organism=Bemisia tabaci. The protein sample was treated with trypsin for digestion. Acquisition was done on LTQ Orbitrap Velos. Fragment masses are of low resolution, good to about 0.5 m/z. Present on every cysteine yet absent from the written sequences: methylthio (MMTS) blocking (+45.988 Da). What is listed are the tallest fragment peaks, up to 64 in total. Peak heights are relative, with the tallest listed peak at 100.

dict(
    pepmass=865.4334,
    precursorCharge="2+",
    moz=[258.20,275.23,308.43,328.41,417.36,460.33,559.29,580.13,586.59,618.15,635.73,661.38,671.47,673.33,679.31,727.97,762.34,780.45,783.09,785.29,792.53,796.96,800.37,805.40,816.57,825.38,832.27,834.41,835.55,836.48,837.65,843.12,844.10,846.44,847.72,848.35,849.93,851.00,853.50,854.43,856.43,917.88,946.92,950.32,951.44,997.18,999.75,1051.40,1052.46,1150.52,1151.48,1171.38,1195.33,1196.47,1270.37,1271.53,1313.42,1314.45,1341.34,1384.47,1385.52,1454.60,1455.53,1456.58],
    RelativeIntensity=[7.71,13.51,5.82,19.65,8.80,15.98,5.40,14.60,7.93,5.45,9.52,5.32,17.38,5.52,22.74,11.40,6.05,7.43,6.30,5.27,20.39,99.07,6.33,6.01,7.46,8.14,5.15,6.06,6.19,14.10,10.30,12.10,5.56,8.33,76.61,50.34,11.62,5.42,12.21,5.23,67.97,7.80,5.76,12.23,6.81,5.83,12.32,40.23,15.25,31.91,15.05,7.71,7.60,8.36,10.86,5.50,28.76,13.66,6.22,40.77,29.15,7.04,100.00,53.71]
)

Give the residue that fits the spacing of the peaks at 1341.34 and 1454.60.
The two peaks differ by 113.26; this matches leucine or isoleucine (L/I), residue mass 113.08.

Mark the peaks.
[(275.23, "b2"), (417.36, "b4"), (460.33, "y4"), (559.29, "y5"), (580.13, "b5"), (635.73, "b11++"), (661.38, "b6-H2O"), (671.47, "b12++"), (673.33, "y6"), (679.31, "b6"), (762.34, "b7-H2O"), (780.45, "b7"), (792.53, "b14++"), (796.96, "y14++"), (836.48, "y7"), (856.43, "precursor-H2O++"), (950.32, "y8"), (951.44, "y8 13C"), (1051.40, "y9"), (1052.46, "y9 13C"), (1150.52, "y10"), (1151.48, "y10 13C"), (1171.38, "b10"), (1270.37, "b11"), (1271.53, "b11 13C"), (1313.42, "y11"), (1314.45, "y11 13C"), (1341.34, "b12"), (1384.47, "y12"), (1385.52, "y12 13C"), (1454.60, "b13"), (1455.53, "y13"), (1456.58, "y13 13C")]

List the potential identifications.
HHAAYVTNYNVALEK
Probability: 99%
Other candidates: none

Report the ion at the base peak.
Peak at m/z 1455.53, assigned y13: the last 13 residues (AAYVTNYNVALEK), charge 1+.

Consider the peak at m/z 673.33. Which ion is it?
Assignment for m/z 673.33: y6, i.e. the last 6 residues (NVALEK), charge 1+.

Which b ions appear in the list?
b2, b4, b5, b6, b7, b10, b11, b12, b13 and b14.